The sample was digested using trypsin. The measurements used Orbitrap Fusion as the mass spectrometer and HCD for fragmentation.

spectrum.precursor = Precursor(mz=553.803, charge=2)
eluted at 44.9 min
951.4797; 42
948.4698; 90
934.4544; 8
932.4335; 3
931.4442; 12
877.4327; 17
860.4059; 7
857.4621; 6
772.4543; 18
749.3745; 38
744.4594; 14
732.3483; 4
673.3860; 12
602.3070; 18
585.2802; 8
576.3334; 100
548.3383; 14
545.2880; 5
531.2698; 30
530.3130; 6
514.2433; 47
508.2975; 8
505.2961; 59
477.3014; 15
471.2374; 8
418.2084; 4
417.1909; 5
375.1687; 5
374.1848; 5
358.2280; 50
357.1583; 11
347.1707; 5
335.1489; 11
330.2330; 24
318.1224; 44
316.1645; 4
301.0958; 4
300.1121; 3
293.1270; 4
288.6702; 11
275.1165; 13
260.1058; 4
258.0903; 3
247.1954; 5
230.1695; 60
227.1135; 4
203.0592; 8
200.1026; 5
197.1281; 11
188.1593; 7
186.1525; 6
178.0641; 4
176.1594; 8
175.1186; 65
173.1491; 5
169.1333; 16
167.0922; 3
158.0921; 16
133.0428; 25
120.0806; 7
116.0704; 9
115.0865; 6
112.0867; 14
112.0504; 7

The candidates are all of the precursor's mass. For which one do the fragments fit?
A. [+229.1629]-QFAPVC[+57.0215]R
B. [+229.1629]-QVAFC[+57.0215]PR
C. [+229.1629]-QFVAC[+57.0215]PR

Answer: A

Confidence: very high
Annotated peaks:
576.3334 b3
175.1186 y1
230.1695 cleaved tag
505.2961 b2
358.2280 b1
514.2433 y4-NH3
318.1224 y2-NH3
749.3745 y6
531.2698 y4
133.0428 immonium C(cam)
330.2330 a1
602.3070 y5
772.4543 b5
158.0921 y1-NH3
169.1333 int(PV-CO)
477.3014 a2
744.4594 a5
548.3383 a3
112.0867 immonium R-NH3
673.3860 b4
197.1281 int(PV)
335.1489 y2
357.1583 int(PVC[+57.0215])
585.2802 y5-NH3
120.0806 immonium F
417.1909 y3-NH3
545.2880 precursor-NH3 2+
260.1058 int(VC[+57.0215])
732.3483 y6-NH3
316.1645 int(FAP)